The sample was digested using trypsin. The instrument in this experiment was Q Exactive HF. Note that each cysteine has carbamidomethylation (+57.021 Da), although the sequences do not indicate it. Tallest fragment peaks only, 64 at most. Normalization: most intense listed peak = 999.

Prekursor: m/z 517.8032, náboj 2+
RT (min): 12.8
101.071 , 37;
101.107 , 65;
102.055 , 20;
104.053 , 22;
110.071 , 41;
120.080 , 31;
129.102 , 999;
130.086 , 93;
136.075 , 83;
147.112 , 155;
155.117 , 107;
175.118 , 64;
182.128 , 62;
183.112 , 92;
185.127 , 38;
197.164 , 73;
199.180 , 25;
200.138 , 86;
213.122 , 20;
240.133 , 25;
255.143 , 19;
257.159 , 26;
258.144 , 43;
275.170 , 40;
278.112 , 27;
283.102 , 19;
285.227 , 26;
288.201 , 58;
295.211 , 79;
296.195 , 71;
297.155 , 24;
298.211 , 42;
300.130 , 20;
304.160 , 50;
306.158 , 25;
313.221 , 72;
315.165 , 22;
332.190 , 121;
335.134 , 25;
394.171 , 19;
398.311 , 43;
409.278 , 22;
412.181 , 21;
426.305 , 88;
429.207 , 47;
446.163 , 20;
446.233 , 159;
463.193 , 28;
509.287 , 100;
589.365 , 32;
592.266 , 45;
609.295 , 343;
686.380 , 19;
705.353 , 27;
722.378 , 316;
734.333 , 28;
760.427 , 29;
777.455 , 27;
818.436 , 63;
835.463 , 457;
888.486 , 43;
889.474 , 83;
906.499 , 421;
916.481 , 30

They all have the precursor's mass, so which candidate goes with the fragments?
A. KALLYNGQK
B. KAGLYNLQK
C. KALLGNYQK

Pick A, KALLYNGQK. Ion types: b and y; matched: 14 for A, 8 for B and 11 for C.

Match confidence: confident, 99%
Peak annotations: y1-H2O 129.102 | y7 835.463 | y8 906.499 | y5 609.295 | y6 722.378 | y4 446.233 | y1 147.112 | y3 332.190 | prec-NH3 2+ 509.287 | y1-NH3 130.086 | b2-NH3 183.112 | b4 426.305 | b2 200.138 | y8-NH3 889.474 | imm(Y) 136.075 | b3-H2O 295.211 | b3 313.221 | b3-NH3 296.195 | a1 101.107 | y7-NH3 818.436 | b2-H2O 182.128 | y4-NH3 429.207 | y5-NH3 592.266 | y2-NH3 258.144 | a4 398.311 | b8 888.486 | internal-ALL 298.211 | y2 275.170 | internal-AL 185.127 | imm(Q) 101.071 | b5 589.365 | b7 760.427 | internal-YNGQ 463.193 | y6-NH3 705.353 | internal-YN 278.112 | a3 285.227 | y2-H2O 257.159 | internal-YNG 335.134 | b4-NH3 409.278 | y3-NH3 315.165 | internal-NGQ 300.130 | b6-NH3 686.380